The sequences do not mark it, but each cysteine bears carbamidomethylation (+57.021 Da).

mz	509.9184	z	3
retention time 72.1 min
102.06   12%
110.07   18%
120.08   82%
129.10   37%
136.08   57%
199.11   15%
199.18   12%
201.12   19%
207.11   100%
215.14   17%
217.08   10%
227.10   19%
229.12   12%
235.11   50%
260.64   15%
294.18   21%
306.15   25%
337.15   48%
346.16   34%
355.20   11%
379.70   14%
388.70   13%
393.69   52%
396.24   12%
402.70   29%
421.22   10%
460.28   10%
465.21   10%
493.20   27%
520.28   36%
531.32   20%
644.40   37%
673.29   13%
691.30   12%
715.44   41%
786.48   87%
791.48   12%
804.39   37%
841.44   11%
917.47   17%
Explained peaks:
294.18  y2
520.28  y4
260.64  y4²⁺
102.06  imm(E)
120.08  imm(F)
Leading candidate: IKEEMETFPEKF
Probability correct: 60%

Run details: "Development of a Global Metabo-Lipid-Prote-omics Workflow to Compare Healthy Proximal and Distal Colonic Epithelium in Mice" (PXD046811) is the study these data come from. Source species: Mus musculus. Cleavage enzyme: trypsin. Fragmentation: HCD; instrument: Q Exactive HF-X.